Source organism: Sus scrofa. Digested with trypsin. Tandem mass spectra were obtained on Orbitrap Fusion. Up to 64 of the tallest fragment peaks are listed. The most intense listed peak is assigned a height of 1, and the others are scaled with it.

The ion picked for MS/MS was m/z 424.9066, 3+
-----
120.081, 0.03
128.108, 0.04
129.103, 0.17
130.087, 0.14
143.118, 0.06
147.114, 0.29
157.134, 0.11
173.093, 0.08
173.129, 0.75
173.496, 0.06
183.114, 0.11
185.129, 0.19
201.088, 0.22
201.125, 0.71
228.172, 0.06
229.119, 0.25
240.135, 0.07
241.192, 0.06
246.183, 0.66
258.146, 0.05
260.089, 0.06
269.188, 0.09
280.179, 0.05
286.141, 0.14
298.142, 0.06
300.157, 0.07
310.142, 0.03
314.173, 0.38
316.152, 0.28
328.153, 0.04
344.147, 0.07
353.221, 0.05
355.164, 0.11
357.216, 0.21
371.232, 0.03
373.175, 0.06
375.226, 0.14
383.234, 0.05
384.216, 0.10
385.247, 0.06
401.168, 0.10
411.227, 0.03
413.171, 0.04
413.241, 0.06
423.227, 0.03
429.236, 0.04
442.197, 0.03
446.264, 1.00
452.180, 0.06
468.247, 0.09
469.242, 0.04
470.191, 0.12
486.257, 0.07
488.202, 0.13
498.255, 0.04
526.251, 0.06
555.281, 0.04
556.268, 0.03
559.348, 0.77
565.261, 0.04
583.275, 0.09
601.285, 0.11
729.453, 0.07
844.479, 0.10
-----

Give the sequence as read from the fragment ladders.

Precursor (3+) at m/z 424.9066: neutral mass 1271.698 Da.

y ions in order from the C-terminus, measured from water plus a proton (19.018):
y1 147.114: +128.096 = K
y2 246.183: +99.069 = V
y3 375.226: +129.043 = E
y4 446.264: +71.038 = A
y5 559.348: +113.084 = L/I
y7 729.453: +170.105 = possibly A + V, or G + L/I
y8 844.479: +115.026 = D
From the final y ion to the whole peptide (MH+): 428.23 = residues not identified by this step

b series, read from the N-terminus, beginning at a proton (1.007):
b2 201.125: +200.118 = possibly L/I + S, or T + V
b3 316.152: +115.027 = D
b4 429.236: +113.084 = L/I
b6 601.285: +172.049 = possibly D + G

The complement of y 729.453 lies 57.03 from b 601.285: G
The complement of y 559.348 lies 113.08 from b 601.285: L/I

Putting the steps together: [200.118]DLDGLLAEVK. This is not a full sequence. Leu and Ile weigh the same, so both are written L.

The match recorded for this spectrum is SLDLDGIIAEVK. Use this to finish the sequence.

Gap 200.118 -> SL (200.116)
Whole peptide: calculated 1271.697 Da, measured 1271.698.

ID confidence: 99%
Annotated peaks: y4+ = 446.26, y5+ = 559.35, a2+ = 173.13, b2+ = 201.13, y2+ = 246.18, internal IAE = 314.17, y1+ = 147.11, b3+ = 316.15, internal LD = 229.12, internal AE = 201.09, y3-H2O+ = 357.22, internal IA = 185.13, y1-H2O+ = 129.10, internal LDG = 286.14, y3+ = 375.23, y1-NH3+ = 130.09, b2-H2O+ = 183.11, internal IA-CO = 157.13, b6+ = 601.29, internal DLDG = 401.17, y8+ = 844.48, b6-H2O+ = 583.28, internal AE-CO = 173.09, internal AEV = 300.16, internal DLD = 344.15, y7+ = 729.45, y2-H2O+ = 228.17, b5-H2O+ = 526.25, internal IAEV = 413.24, b3-H2O+ = 298.14, y5++ = 280.18, b4+ = 429.24, b4-H2O+ = 411.23